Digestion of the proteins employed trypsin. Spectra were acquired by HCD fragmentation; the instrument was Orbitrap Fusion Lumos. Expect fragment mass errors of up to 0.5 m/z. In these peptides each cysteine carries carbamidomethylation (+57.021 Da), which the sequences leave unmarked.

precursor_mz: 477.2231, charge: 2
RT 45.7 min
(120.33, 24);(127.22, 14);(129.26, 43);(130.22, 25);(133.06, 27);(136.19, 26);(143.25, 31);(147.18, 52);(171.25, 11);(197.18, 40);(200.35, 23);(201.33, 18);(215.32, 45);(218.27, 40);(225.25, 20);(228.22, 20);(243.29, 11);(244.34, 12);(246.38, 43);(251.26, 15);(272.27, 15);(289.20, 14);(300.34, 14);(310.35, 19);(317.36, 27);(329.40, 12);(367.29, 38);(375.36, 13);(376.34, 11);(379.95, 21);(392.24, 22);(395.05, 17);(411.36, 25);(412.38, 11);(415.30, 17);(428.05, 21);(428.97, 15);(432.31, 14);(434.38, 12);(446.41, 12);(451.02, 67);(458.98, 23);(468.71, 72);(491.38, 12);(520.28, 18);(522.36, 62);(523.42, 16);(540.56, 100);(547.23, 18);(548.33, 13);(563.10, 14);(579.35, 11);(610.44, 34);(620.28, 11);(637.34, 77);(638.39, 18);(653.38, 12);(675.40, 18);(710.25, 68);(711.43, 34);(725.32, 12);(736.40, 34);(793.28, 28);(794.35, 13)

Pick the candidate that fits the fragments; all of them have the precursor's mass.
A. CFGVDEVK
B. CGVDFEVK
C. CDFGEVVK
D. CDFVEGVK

Chosen: B (CGVDFEVK).

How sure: 99%
Explained peaks:
imm F: 120.33
y1-H2O: 129.26
a1: 133.06
y1: 147.18
b2: 218.27
y2-H2O: 228.22
y2: 246.38
a3: 289.20
b3: 317.36
y3: 375.36
b4: 432.31
prec-H2O 2+: 468.71
y4: 522.36
y4 M+1: 523.42
b5: 579.35
y5: 637.34
y5 M+1: 638.39
y6: 736.40
y7: 793.28
y7 M+1: 794.35